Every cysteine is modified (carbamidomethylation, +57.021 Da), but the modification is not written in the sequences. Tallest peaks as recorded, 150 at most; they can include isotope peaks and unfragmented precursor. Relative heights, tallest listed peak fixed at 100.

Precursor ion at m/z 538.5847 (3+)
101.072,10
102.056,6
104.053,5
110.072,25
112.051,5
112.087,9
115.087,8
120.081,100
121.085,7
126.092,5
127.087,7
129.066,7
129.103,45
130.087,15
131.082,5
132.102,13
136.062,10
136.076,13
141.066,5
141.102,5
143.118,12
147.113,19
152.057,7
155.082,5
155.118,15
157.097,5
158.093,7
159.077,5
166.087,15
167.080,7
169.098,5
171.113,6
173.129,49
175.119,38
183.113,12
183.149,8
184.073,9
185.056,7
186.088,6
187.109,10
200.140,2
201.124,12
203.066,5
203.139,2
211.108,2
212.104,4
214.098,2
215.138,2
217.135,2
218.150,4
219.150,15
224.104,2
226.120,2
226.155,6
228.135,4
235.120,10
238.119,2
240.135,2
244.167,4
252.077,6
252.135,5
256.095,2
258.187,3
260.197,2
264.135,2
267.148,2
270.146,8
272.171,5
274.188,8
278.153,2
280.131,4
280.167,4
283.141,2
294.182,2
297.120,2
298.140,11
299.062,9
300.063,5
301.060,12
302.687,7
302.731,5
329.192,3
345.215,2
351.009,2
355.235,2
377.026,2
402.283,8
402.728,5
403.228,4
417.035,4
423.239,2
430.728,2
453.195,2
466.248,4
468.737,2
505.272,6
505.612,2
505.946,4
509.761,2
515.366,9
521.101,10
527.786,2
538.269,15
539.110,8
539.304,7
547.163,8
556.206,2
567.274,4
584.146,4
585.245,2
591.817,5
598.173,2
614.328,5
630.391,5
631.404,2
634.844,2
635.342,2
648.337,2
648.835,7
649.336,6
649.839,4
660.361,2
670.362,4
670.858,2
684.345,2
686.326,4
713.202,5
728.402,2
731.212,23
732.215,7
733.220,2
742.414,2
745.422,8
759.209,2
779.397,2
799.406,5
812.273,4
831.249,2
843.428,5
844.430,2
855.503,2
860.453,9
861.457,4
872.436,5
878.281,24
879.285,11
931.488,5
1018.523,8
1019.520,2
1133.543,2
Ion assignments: 175.119 = y1 | 274.188 = y2 | 402.283 = y3 | 515.366 = y4 | 258.187 = y4^2 | 630.391 = y5 | 745.422 = y6 | 860.453 = y7 | 430.728 = y7^2 | 931.488 = y8 | 466.248 = y8^2 | 1018.523 = y9 | 509.761 = y9^2 | 1133.543 = y10 | 567.274 = y10^2 | 201.124 = b2 | 158.093 = y1-NH3 | 728.402 = y6-NH3 | 843.428 = y7-NH3 | 183.113 = b2-H2O | 270.146 = b3-H3PO4 | 173.129 = a2 | 112.087 = imm(R-NH3) | 844.430 = y7-NH3 isotope | 861.457 = y7 isotope | 1019.520 = y9 isotope
Possible sequences: {"SLS[+79.9663]LDSADDDLKVR": "likely, 70%", "S[+79.9663]LSLDSADDDLKVR": "long shot, 30%"}
Localization is not certain.

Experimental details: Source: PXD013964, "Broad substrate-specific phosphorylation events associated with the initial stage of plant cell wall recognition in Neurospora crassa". The sample material stems from Neurospora crassa. Proteolysis: trypsin. MS instrument: Q Exactive.